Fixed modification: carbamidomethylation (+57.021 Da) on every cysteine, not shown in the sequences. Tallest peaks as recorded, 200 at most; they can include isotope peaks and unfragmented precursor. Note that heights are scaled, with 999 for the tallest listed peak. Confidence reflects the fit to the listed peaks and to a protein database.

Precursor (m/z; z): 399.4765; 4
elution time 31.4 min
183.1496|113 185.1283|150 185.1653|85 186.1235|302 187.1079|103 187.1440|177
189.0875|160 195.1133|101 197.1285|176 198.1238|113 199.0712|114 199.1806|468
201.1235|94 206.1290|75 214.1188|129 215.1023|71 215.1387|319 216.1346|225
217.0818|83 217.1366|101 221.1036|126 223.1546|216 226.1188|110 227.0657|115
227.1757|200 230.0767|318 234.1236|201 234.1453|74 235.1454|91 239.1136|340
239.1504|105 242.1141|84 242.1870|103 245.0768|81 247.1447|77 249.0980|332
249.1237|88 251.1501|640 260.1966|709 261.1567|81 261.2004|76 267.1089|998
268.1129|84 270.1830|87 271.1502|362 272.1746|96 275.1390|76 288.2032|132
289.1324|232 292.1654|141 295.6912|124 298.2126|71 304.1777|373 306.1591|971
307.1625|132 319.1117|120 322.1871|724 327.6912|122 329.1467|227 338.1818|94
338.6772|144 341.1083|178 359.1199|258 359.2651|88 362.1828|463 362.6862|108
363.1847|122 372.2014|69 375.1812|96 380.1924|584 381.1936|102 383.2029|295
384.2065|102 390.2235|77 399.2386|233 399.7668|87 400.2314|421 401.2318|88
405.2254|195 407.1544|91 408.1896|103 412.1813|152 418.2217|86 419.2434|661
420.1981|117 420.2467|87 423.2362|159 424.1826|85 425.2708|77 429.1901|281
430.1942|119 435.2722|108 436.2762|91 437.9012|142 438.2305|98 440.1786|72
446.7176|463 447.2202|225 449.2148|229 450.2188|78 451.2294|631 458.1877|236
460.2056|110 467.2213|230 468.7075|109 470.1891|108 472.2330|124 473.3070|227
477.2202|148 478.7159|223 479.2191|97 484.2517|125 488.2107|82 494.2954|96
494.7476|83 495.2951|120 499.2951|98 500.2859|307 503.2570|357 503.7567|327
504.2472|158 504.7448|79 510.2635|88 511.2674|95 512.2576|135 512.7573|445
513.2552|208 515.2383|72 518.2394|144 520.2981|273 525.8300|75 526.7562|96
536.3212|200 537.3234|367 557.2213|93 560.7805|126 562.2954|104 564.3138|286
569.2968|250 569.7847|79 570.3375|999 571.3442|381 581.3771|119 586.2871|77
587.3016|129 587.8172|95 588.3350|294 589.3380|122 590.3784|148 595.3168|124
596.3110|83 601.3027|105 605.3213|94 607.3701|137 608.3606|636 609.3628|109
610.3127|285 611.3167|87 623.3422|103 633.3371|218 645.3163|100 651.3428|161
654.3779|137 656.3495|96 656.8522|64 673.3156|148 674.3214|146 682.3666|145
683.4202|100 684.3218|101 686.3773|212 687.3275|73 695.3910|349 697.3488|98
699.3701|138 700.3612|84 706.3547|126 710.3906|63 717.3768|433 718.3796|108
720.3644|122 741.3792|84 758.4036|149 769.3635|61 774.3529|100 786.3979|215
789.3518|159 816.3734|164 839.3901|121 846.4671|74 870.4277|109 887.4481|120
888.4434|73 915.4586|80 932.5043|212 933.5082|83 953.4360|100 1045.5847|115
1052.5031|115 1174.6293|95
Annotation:
* 260.1966 = y2
* 359.2651 = y3
* 473.3070 = y4
* 588.3350 = y5
* 717.3768 = y6
* 423.2362 = y7²⁺
* 932.5043 = y8
* 1045.5847 = y9
* 1174.6293 = y10
* 587.8172 = y10²⁺
* 656.3495 = y11²⁺
* 437.9012 = y11³⁺
* 242.1870 = y2-H2O
* 699.3701 = y6-H2O
* 261.2004 = y2 M+1
* 589.3380 = y5 M+1
* 656.8522 = y11²⁺ M+1
* 718.3796 = y6 M+1
* 933.5082 = y8 M+1
Likeliest peptide: VALHELSKEDNVIK
Probability: 90%
Calculated monoisotopic mass: 1593.8726 Da
Bond coverage: 10 of 13
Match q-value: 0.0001
Protein match: Uncharacterized protein (LMXM_27_1220, E9AZ25)
Protein positions: 264-277
Taxon: Leishmania mexicana
Precursor neutral mass: 1593.877 Da
Likely interfering peptide: LIAVPQR [z=2] - b2 227.1757, b3 298.2126, y3 400.2314, y4 499.2951, y5 570.3375, y6 683.4202

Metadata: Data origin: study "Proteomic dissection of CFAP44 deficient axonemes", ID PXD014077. The sample analysed here came from Leishmania mexicana MHOM/GT/2001/U1103. Enzyme: trypsin. How were the spectra acquired? On Q Exactive, using HCD.